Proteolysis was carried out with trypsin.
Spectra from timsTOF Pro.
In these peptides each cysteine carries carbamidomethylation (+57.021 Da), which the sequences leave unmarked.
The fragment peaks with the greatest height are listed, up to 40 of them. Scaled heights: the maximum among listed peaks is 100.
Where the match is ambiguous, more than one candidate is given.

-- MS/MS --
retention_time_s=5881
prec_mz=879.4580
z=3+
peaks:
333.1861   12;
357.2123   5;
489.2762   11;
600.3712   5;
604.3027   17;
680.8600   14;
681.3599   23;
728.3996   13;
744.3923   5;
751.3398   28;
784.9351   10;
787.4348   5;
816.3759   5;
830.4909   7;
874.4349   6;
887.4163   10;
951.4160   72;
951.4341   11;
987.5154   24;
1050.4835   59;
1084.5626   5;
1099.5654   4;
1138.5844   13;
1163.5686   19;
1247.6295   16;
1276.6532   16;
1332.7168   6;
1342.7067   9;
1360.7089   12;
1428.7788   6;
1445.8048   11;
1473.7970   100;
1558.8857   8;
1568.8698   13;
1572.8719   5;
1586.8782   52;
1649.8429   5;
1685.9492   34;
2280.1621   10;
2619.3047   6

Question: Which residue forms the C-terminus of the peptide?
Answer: It is arginine (R).

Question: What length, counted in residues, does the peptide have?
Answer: A total of 24 residues.

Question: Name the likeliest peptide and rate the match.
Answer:
1. DKLPTFGDIPYLLLVAEM(ox)DGVTGR (near certain)

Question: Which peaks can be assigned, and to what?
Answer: 1473.7970 [b13], 951.4160 [y9], 1050.4835 [y10], 1586.8782 [b14], 1685.9492 [b15], 751.3398 [y7], 987.5154 [b9], 681.3599 [b12++ isotope], 1163.5686 [y11], 604.3027 [y6], 1247.6295 [b11], 1276.6532 [y12], 680.8600 [b12++], 728.3996 [b13-H2O++], 1568.8698 [b14-H2O], 1360.7089 [b12], 333.1861 [y3], 489.2762 [y5], 1445.8048 [a13], 784.9351 [b14-H2O++], 887.4163 [y9-CH4SO], 2280.1621 [y21], 1342.7067 [b12-H2O], 1558.8857 [a14], 874.4349 [b8], 1332.7168 [a12], 357.2123 [b3], 1084.5626 [b10], 600.3712 [int(PYLLL)], 1649.8429 [y15], 1099.5654 [y11-CH4SO]

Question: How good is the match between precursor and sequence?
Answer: Taking 879.4595 as the calculated m/z, the error equals -1.7 ppm.

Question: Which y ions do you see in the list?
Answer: y3, y5, y6, y7, y9, y10, y11, y12, y15 and y21.

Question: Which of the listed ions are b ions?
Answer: b3, b8, b9, b10, b11, b12, b13, b14 and b15.